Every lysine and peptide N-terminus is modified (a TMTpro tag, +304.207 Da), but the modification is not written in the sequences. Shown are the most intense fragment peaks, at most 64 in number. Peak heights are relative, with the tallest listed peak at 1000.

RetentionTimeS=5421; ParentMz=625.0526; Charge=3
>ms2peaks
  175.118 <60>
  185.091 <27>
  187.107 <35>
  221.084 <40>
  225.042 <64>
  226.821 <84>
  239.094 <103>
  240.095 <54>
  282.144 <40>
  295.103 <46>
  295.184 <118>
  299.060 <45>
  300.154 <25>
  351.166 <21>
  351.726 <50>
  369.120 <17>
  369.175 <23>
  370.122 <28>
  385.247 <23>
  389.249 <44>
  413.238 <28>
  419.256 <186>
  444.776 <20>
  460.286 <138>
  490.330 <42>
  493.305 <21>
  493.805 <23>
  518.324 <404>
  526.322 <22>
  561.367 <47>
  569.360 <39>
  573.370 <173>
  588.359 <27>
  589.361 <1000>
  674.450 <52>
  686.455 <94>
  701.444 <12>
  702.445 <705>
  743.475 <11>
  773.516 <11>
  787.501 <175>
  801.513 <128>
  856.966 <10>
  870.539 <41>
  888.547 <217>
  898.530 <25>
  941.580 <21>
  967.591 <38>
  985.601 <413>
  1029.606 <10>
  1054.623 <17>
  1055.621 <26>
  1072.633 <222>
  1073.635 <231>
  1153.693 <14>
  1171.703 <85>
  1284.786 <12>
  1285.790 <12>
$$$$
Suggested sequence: NVAIVSPTTLLATLR (99%)
Modified residues: only the fixed ones
Molecular formula: C78[13C]7H150N20[15N]2O24
Theoretical neutral mass: 1872.1369 Da
Precursor error: -0.5 ppm
Share of listed intensity explained: 85%
Bonds covered: 13 of 14
Species: Bdellovibrio bacteriovorus
Neutral mass: 1872.136 Da
Residues the ladder does not order: T13-L14
Assignments: y(1) = 175.118, internal SP = 185.091, internal VS = 187.107, internal PTT-H2O = 282.144, internal PTT = 300.154, y(7)-H2O^2+ = 385.247, y(3) = 389.249, internal PTTL = 413.238, b(1) = 419.256, y(8)^2+ = 444.776, y(4) = 460.286, a(2) = 490.330, y(9)^2+ = 493.305, y(9)^2+ 13C = 493.805, b(2) = 518.324, internal PTTLL = 526.322, a(3) = 561.367, y(5) = 573.370, b(3) = 589.361, a(4) = 674.450, y(6) = 686.455, b(4) = 702.445, a(5) = 773.516, y(7) = 787.501, b(5) = 801.513, b(6)-H2O = 870.539, b(6) = 888.547, b(7)-H2O = 967.591, b(7) = 985.601, y(10)-H2O = 1054.623, y(10) = 1072.633, y(10) 13C = 1073.635, y(11)-H2O = 1153.693, y(11) = 1171.703, y(12) = 1284.786, y(12) 13C = 1285.790

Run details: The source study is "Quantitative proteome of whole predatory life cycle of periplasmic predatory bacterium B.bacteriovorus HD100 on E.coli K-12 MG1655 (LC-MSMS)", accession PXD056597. The sample analysed here came from Bdellovibrio bacteriovorus HD100. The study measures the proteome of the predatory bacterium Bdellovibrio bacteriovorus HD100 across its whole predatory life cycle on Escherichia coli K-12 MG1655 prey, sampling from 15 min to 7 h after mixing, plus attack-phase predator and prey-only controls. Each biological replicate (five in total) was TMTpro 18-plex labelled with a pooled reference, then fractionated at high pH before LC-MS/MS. The sample: strain: HD100 and K-12 MG1655; material: cell pellet; genotype: wild type; medium: Ca/HEPES buffer. Proteins were digested with trypsin. Data were collected on Orbitrap Fusion Lumos.